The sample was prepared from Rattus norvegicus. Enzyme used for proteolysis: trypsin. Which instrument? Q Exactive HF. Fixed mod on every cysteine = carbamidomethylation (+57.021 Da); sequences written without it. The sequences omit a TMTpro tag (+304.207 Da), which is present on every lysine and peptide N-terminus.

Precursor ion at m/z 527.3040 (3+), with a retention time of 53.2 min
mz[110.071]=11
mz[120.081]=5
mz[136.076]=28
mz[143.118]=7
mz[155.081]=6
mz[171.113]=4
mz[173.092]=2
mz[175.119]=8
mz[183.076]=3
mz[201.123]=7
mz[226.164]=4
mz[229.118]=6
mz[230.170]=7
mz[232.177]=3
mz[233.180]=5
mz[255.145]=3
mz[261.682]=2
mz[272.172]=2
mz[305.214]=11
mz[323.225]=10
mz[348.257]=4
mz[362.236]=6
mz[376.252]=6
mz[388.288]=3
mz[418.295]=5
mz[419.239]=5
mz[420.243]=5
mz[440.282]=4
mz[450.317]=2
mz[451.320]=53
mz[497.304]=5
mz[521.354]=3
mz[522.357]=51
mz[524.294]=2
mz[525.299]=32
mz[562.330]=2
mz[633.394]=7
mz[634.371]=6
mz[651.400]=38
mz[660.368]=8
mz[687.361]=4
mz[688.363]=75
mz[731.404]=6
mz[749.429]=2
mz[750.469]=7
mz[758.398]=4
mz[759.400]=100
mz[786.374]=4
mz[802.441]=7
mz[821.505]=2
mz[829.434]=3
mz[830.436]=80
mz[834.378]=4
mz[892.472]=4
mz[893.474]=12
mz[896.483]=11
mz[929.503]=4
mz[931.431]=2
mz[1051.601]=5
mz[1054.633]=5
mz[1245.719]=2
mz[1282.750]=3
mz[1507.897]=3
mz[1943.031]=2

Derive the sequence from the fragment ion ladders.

Precursor m/z = 527.3040, charge = 3+, neutral mass = 1578.890 Da.

y series from the C-terminal end, starting value H2O + H+ (19.018):
y1 451.320: +432.302 = K(+304.21)
y2 522.357: +71.037 = A
y3 651.400: +129.043 = E
y4 750.469: +99.069 = V
y5 821.505: +71.036 = A
Remaining mass between the last y ion and MH+: 758.39 = a gap, left open

b ladder, starting at 1.007 for a proton, read from the N-terminus:
b1 362.236: +361.229 = G with the terminal +304.21
b2 525.299: +163.063 = Y
b3 688.363: +163.064 = Y
b4 759.400: +71.037 = A
b5 830.436: +71.036 = A
b6 929.503: +99.067 = V
From: last b ion; to: whole peptide (MH+ - H2O); difference: 632.38 = a gap, left open

The sequence assigned to this spectrum is GYYAAVEAK, and its computed mass is 1578.890 Da.

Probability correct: 0.99
Assigned peaks:
136.076,imm Y
143.118,int. AV-CO
171.113,int. AV
201.123,int. VE-CO
226.164,y1++
229.118,int. VE
261.682,y2++
305.214,cleaved tag
362.236,b1
451.320,y1
497.304,a2
522.357,y2
525.299,b2
633.394,y3-H2O
634.371,y3-NH3
651.400,y3
660.368,a3
688.363,b3
731.404,a4
750.469,y4
759.400,b4
802.441,a5
821.505,y5
830.436,b5
929.503,b6